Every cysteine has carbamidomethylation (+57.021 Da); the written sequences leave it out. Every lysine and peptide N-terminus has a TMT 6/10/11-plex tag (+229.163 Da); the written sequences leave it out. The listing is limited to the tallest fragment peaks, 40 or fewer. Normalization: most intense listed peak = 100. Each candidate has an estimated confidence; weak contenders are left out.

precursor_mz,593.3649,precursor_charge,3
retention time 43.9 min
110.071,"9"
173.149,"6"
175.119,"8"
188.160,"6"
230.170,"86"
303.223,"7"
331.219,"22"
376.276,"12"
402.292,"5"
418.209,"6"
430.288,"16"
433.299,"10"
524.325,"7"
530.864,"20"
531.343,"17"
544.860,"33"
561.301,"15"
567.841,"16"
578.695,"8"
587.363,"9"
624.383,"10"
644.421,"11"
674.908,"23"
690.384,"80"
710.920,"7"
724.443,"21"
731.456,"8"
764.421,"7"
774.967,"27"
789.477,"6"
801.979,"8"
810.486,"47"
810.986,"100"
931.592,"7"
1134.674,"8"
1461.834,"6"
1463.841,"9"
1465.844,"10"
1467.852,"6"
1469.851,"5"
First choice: TVTISKPCGK - firm, 99%
Elemental formula: C70[13C]12H143N16[15N]3O21S | Monoisotopic mass: 1777.0740 Da | Precursor mass error: -0.6 ppm | Intensity explained: 53% | Cleavages seen: 8 of 9 | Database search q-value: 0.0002 | Precursor neutral mass: 1777.073 Da | Order not fixed by the main ion series: P7-C8
Assigned peaks: 230.17 -> intact tag, 303.22 -> a1, 331.22 -> b1, 376.28 -> y1, 402.29 -> a2, 430.29 -> b2, 433.30 -> y2, 524.33 -> y5++, 544.86 -> b6++, 567.84 -> y6++, 587.36 -> precursor-H2O+++, 624.38 -> y7++, 644.42 -> b4, 674.91 -> y8++, 690.38 -> y4, 724.44 -> y9++, 731.46 -> b5, 1134.67 -> y6

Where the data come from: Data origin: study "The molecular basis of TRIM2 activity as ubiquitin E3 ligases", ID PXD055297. Species in the dataset: Homo sapiens and Mus musculus. Sample details: method: TMT isobaric labelling, high pH reversed-phase fractionation, nanoLC-MS/MS DDA; fraction: fraction 7. Digestion protease: trypsin. Fragmentation | HCD.